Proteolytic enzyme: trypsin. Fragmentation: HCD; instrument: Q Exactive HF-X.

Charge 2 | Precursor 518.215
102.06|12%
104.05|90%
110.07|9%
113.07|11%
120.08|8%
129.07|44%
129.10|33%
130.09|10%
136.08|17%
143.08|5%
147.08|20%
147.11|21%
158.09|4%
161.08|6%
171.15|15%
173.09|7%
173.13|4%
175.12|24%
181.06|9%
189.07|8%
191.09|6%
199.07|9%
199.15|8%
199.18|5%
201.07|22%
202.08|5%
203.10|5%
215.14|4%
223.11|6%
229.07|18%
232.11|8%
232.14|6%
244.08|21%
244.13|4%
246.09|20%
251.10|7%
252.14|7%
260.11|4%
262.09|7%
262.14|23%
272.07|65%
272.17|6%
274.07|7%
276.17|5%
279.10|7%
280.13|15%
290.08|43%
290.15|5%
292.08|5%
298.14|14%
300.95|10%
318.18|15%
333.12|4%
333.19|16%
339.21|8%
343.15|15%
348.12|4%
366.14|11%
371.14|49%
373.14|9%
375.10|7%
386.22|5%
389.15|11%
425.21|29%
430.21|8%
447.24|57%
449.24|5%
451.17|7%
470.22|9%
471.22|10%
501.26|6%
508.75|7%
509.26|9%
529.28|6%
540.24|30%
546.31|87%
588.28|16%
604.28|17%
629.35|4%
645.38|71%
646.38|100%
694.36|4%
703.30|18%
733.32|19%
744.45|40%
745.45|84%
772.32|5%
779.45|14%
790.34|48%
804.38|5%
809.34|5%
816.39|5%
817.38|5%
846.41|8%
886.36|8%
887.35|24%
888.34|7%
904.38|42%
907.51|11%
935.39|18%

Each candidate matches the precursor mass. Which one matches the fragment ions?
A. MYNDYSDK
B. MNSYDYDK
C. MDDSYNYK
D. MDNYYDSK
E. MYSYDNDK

MNSYDYDK (B). Matches among the b and y ions: 3 for A, 9 for B, 2 for C, 2 for D and 3 for E.

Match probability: 99%
Peak annotations: 104.05 is imm M, 129.10 is y1-18, 130.09 is y1-17, 136.08 is imm Y, 147.11 is y1, 229.07 is b2-17, 244.13 is y2-18, 246.09 is b2, 262.14 is y2, 333.12 is b3, 343.15 is y5-18^2+, 366.14 is int(SYD), 425.21 is y3, 540.24 is y4, 703.30 is y5, 772.32 is y6-18, 790.34 is y6, 886.36 is y7-18, 887.35 is y7-17, 904.38 is y7